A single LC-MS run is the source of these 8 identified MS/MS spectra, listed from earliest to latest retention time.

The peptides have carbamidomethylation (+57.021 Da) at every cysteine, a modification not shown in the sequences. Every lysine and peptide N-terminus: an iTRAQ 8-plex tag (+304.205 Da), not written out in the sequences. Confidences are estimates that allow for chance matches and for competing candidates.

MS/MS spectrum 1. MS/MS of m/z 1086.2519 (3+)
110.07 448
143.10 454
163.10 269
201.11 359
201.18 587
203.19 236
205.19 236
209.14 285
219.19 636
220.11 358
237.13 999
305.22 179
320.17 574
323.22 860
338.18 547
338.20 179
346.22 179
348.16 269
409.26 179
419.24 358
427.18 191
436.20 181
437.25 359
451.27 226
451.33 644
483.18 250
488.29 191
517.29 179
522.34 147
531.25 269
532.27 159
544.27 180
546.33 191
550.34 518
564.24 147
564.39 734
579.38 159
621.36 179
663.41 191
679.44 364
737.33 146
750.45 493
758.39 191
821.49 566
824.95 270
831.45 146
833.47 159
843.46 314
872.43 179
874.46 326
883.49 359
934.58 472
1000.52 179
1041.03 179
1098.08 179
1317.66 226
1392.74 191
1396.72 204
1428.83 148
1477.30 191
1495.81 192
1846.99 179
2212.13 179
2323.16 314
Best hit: VHTVLISTQHDETVTNDQIAADLK
Probability: 0.90
Lower-ranked matches: none close
Mods: only the fixed ones
Taxon: Arachis hypogaea
Precursor neutral mass: 3255.734 Da
Labelled peaks:
564.39  y2
451.33  y1
320.17  int HTV-H2O
821.49  y5
338.18  int HTV
750.45  y4
934.58  y6
110.07  H immonium
679.44  y3
883.49  b13(2+)
874.46  b13-H2O(2+)
2323.16  b18
483.18  int HDET
1392.74  y10
1098.08  b17(2+)
1846.99  b14-H2O

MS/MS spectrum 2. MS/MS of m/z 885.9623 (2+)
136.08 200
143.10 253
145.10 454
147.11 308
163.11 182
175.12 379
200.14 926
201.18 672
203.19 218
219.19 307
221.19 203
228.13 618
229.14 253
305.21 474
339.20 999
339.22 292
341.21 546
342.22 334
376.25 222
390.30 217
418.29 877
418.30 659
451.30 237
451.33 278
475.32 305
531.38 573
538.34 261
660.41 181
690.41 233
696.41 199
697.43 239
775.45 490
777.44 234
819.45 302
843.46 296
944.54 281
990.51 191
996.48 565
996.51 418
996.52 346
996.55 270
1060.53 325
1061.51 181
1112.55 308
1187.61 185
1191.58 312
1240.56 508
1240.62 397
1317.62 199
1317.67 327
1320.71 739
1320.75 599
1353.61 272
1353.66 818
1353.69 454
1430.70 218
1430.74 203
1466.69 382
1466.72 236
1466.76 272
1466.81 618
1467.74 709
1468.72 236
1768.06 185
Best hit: LLEDGYSVNTTVR
Probability: 0.90
Lower-ranked matches: none close
Mods: only the fixed ones
Precursor neutral mass: 1769.910 Da
Labelled peaks:
418.29  b1
1353.66  y12
531.38  b2
1240.56  y11
775.45  b4
305.21  tag ion
996.51  y9
175.12  y1
390.30  a1
660.41  b3
Looks chimeric with: AVTNEEEGGYSGVAVVEETEAGR, charge 3, m/z 886.41; its peaks: b2 475.32, b4 690.41, b5 819.45, y10 1060.53, b9 1191.58, y14 1466.69

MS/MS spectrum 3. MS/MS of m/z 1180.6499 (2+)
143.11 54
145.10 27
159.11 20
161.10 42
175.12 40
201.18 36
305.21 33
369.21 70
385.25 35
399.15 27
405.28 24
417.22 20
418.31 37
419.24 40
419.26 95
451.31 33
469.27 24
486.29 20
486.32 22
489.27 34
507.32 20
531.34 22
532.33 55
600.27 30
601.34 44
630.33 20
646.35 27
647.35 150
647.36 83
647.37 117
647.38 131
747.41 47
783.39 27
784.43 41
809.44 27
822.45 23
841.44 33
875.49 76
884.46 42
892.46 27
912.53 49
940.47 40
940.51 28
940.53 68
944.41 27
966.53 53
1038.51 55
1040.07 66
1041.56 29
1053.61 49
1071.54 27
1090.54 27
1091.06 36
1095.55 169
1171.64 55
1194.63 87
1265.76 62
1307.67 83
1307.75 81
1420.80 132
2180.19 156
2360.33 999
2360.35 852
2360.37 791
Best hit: NLDHGVLLVGYGAAGYAPIR
Probability: 0.99
Lower-ranked matches: none close
Mods: only the fixed ones
Taxon: Arachis hypogaea
Precursor neutral mass: 2359.285 Da
Labelled peaks:
2360.33  precursor
1095.55  y11
1420.80  y14
647.37  b3
419.26  b1
1194.63  y12
1307.67  y13
875.49  y9
1265.76  b9
532.33  b2
1038.51  y10
1171.64  precursor-H2O(2+)
1053.61  b7
912.53  a6
747.41  y7
784.43  b4
175.12  y1
385.25  y3
305.21  tag ion
841.44  b5
940.51  b6
630.33  b3-NH3

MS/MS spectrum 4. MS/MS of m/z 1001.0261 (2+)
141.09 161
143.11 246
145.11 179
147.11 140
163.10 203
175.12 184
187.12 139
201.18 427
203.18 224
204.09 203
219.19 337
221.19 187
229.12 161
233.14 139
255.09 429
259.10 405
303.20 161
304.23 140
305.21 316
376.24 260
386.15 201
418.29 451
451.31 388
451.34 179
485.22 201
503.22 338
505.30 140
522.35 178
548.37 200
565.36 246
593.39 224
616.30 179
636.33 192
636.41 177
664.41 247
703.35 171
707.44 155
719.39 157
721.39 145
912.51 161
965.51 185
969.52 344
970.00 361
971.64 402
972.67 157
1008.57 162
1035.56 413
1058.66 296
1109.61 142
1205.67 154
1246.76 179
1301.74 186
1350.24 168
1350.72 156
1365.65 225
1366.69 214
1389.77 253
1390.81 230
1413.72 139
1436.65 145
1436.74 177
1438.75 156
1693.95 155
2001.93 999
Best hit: LFAAGSDSGIVNIYNR
Probability: 0.90
Lower-ranked matches: none close
Mods: only the fixed ones
Precursor neutral mass: 2000.038 Da
Labelled peaks:
418.29  b1
1035.56  y9
305.21  tag ion
565.36  b2
1365.65  y13
175.12  y1
636.41  b3
1436.74  b12
707.44  b4
1205.67  b10-H2O

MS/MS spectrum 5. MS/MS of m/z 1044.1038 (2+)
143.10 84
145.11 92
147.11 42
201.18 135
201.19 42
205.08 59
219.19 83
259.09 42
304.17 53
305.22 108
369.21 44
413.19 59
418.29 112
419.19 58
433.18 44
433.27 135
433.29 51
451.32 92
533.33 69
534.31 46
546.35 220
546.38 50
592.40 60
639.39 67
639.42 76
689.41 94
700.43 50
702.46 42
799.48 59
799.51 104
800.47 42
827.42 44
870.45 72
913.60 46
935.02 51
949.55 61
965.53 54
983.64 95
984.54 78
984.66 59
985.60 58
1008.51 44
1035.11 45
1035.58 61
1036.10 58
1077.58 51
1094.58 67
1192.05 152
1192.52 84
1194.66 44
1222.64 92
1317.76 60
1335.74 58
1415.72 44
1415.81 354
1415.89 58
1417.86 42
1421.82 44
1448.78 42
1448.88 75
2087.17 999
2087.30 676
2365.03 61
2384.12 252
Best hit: IRDLYEQIITSK
Probability: 0.90
Lower-ranked matches: none close
Mods: only the fixed ones
Taxon: Arachis hypogaea
Precursor neutral mass: 2086.193 Da
Labelled peaks:
418.29  b1
689.41  b3
451.32  y1
1222.64  b7
1448.88  b9
639.39  y3
1094.58  b6
1035.58  precursor-NH3(2+)
1317.76  b8-H2O
1335.74  b8
965.53  b5
1077.58  b6-NH3
546.38  a2
1035.11  precursor-H2O(2+)
1194.66  a7

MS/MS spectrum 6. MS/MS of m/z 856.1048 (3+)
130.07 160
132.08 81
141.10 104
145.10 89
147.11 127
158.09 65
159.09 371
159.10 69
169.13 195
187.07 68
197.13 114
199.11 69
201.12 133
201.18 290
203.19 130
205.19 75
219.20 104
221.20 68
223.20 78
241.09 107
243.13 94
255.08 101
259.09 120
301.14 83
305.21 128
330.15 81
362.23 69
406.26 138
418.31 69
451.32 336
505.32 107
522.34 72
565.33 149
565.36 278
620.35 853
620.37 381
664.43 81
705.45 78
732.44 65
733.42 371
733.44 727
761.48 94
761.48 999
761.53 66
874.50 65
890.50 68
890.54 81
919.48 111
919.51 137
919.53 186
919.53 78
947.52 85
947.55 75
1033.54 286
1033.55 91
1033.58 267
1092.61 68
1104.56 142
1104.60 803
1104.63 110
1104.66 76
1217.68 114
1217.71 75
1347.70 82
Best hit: TVDLWNALEEGSGEPVNK
Probability: 0.99
Lower-ranked matches: none close
Mods: only the fixed ones
Precursor neutral mass: 2565.293 Da
Labelled peaks:
761.48  y4
620.35  b3
1104.60  b7
733.44  b4
159.09  W immonium
451.32  y1
565.36  y2
1033.58  b6
169.13  int PV-CO
406.26  b1
919.51  b5
305.21  tag ion
259.09  int EE
1217.68  b8
197.13  int PV
505.32  b2
241.09  int EE-H2O
243.13  int LE
890.54  y5
664.43  y3
705.45  a4
947.55  y6
187.07  int EG

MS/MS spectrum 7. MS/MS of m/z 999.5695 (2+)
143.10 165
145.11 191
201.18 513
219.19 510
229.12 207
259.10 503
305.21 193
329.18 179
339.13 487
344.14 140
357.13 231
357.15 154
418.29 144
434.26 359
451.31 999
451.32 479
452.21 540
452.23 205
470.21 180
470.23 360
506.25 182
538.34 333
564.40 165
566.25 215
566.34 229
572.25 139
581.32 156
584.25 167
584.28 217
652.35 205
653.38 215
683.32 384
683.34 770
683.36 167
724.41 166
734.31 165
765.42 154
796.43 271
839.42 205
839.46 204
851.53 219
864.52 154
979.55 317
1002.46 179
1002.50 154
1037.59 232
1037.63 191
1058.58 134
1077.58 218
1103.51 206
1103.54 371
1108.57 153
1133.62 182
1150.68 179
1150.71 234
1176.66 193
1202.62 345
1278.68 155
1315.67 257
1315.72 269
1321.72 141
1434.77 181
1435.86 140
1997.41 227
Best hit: EFALVDEVNIIK
Probability: 0.90
Lower-ranked matches: none close
Mods: only the fixed ones
Taxon: Arachis hypogaea
Precursor neutral mass: 1997.124 Da
Labelled peaks:
451.32  y1
434.26  b1
979.55  b6
652.35  b3
305.21  tag ion
1434.77  b10
564.40  y2
581.32  b2
765.42  b4
864.52  b5
1108.57  b7
1321.72  b9

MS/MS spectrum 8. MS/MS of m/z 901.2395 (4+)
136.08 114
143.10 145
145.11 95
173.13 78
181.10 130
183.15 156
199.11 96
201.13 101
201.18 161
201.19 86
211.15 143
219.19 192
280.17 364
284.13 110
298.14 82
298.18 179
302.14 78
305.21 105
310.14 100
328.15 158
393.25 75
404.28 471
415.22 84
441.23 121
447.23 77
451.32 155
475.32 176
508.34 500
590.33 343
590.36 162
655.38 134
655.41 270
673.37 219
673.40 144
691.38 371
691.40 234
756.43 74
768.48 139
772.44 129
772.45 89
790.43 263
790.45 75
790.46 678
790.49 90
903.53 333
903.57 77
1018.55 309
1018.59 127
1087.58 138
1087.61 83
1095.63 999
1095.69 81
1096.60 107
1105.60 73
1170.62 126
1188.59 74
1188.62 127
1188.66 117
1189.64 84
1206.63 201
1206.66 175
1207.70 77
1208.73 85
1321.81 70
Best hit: VADTVLDSTPLSIYTVDSVLLPTELFGK
Probability: 0.99
Lower-ranked matches: none close
Mods: only the fixed ones
Precursor neutral mass: 3600.929 Da
Labelled peaks:
1095.63  y7
790.46  b5
508.34  y2
404.28  b1
280.17  int PLS-H2O
590.33  b3
903.53  b6
655.41  y3
691.40  b4
673.37  b4-H2O
298.18  int PLS
475.32  b2
1206.66  b9
328.15  int PTE
183.15  int PL-CO
451.32  y1
211.15  int PL
768.48  y4
181.10  int TP-H2O
1018.59  b7
441.23  int LPTE
1188.66  b9-H2O
136.08  Y immonium
284.13  int VDS-H2O
305.21  tag ion
201.13  int TV
310.14  int PTE-H2O
199.11  int TP
772.45  b5-H2O
1208.73  y8
1189.64  y19-H2O(2+)
415.22  int VLDS
1087.61  b8-H2O
302.14  int VDS
173.13  int TV-CO
447.23  int ELFG
1105.60  b8
1321.81  y9

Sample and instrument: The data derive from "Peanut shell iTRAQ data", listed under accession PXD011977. The sample analysed here came from Arachis hypogaea. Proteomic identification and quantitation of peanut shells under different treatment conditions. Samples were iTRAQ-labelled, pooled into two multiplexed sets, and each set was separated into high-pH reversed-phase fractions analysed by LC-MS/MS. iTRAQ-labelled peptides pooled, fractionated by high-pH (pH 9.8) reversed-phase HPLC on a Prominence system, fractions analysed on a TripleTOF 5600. Recorded for this sample: run type: fraction series; material: shell; extract: high-pH reversed-phase peptide fraction; itraq channels: mixed treatment conditions. Cleaved with trypsin. Acquisition instrument: TripleTOF 5600.